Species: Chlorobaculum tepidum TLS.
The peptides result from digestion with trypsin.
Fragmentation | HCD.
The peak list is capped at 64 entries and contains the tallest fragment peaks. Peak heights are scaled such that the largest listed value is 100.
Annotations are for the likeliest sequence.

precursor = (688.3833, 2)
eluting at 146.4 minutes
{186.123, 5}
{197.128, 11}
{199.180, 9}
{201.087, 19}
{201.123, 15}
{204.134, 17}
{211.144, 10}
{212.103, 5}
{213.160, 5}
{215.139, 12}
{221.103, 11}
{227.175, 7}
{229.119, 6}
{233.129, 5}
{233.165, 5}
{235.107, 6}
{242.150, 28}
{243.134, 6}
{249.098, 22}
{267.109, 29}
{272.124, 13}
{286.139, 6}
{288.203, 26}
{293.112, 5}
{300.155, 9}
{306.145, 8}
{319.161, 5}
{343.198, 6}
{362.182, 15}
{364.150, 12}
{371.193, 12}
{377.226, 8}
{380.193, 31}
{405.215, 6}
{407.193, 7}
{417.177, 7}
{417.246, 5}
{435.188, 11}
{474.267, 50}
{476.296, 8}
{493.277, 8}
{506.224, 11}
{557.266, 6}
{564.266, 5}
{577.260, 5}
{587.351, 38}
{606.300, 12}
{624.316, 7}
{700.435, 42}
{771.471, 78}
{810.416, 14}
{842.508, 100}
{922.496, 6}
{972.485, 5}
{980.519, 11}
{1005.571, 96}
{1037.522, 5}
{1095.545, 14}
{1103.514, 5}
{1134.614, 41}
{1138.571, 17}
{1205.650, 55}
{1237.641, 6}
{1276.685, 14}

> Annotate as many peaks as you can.
199.180 int(LL-CO) | 201.087 int(AE) | 215.139 int(EL-CO) | 227.175 int(LL) | 235.107 int(YA) | 242.150 b3 | 243.134 int(EL) | 272.124 int(AAE) | 288.203 y2 | 293.112 int(EY) | 300.155 int(LGE) | 306.145 int(YAA) | 343.198 a4 | 364.150 int(AEY) | 371.193 b4 | 417.246 y3 | 435.188 int(AAEY) | 474.267 y4 | 587.351 y5 | 700.435 y6 | 771.471 y7 | 842.508 y8 | 1005.571 y9 | 1134.614 y10 | 1205.650 y11 | 1276.685 y12

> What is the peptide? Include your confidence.
1) VAAEYAALLGELR	99%
Looks chimeric with: EHLLMPGGGSLHPASHETVDQHMHFIQQDGK, 5+, precursor 687.53. Ions: 204.134 y2 | 267.109 b2 | 319.161 y3 | 380.193 b3 | 493.277 b4 | 624.316 b5 | 972.485 y8